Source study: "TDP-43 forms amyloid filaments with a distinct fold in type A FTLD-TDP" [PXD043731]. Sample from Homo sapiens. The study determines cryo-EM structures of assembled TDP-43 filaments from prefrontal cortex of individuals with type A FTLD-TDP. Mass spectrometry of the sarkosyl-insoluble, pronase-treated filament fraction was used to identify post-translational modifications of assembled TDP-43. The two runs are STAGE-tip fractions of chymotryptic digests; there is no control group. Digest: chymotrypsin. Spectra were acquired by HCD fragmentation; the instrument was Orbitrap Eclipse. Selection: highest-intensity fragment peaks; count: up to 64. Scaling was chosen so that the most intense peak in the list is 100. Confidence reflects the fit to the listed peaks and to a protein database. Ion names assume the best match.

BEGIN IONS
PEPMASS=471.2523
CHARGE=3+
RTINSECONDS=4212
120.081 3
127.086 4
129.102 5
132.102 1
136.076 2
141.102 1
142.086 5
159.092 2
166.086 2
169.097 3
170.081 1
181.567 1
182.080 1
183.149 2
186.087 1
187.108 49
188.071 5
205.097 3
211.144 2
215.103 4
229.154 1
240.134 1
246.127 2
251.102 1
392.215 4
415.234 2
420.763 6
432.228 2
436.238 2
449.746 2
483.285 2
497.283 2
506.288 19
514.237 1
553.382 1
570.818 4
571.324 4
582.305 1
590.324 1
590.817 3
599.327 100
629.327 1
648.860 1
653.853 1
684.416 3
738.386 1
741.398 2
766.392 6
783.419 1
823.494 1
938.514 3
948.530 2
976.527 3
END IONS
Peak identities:
205.097  y1 +W
415.234  y3 +PL
684.416  y5 +IR
420.763  y6^2 +R
570.818  y9^2 +GQD
599.327  y10^2 +G
648.860  y11^2 +V
215.103  b2 +DV
823.494  y6-NH3
938.514  y7-NH3
590.324  y10-H2O^2
590.817  y10-NH3^2
187.108  a2
183.149  internal-PL-CO
186.087  internal-GQ
211.144  internal-PL
159.092  imm. W
571.324  y9^2 M+1
Best match: DVGGQDRIRPLW
Posterior probability: 99%
Runners-up: -
Formula: C62H98N20O18
Theoretical neutral mass: 1410.7368 Da
Share of listed intensity explained: 66%
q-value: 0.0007
From protein: ADP-ribosylation factor 4 (ARF4, P18085)
Precursor neutral mass: 1410.735 Da